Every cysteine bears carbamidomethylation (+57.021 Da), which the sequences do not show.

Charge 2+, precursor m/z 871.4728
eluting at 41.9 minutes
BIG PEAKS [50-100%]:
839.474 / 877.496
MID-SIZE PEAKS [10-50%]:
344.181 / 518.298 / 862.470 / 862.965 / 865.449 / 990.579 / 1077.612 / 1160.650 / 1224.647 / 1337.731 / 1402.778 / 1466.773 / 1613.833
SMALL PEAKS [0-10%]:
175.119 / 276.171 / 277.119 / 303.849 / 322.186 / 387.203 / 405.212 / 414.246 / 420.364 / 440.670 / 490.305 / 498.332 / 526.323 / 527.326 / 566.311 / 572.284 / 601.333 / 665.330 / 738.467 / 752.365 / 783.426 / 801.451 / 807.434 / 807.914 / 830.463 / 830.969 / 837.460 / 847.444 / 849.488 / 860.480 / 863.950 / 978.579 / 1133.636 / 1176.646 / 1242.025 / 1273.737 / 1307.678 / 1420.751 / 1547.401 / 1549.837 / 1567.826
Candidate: KFEIM[Oxidation]SIPTLMLFR
Conf.: 99%
Modifications: oxidation on M5 | Formula: C81H132N18O20S2 | Calculated monoisotopic mass: 1740.9307 Da | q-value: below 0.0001 | Protein: Thioredoxin (trxA2, A0A0D8FT52) | Species: Ferrimicrobium acidiphilum | Neutral mass: 1740.931 Da | Order not shown by the fragments: P8-L10
Identified fragments:
| m/z | ion |
|---|---|
| 175.119 | y(1) |
| 322.186 | y(2) |
| 566.311 | y(4) |
| 877.496 | y(7) |
| 990.579 | y(8) |
| 1077.612 | y(9) |
| 1224.647 | y(10) |
| 1337.731 | y(11) |
| 1466.773 | y(12) |
| 1613.833 | y(13) |
| 276.171 | b(2) |
| 405.212 | b(3) |
| 518.298 | b(4) |
| 665.330 | b(5) |
| 752.365 | b(6) |
| 865.449 | b(7) |
| 1307.678 | b(11) |
| 1420.751 | b(12) |
| 1567.826 | b(13) |
| 1160.650 | y(10)-CH4SO |
| 1273.737 | y(11)-CH4SO |
| 1402.778 | y(12)-CH4SO |
| 1549.837 | y(13)-CH4SO |
| 387.203 | b(3)-H2O |
| 601.333 | b(5)-CH4SO |
| 801.451 | b(7)-CH4SO |
| 847.444 | b(7)-H2O |
| 490.305 | a(4) |
| 839.474 | precursor-CH4SO(2+) |
| 862.470 | precursor-H2O(2+) |
| 862.965 | precursor-NH3(2+) |
| 277.119 | int. FE |

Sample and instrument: Organism: Ferrimicrobium acidiphilum DSM 19497. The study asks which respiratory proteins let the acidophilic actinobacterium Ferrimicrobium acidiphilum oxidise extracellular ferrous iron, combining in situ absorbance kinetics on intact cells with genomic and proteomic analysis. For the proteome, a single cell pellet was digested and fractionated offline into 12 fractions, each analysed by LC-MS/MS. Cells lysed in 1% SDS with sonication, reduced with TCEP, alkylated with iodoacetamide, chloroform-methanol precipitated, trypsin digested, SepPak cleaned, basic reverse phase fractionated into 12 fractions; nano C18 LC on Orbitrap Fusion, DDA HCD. Recorded for this sample: strain: DSM 19497; material: cells. Cleavage enzyme: trypsin. MS2 spectra: HCD, acquired on Orbitrap Fusion.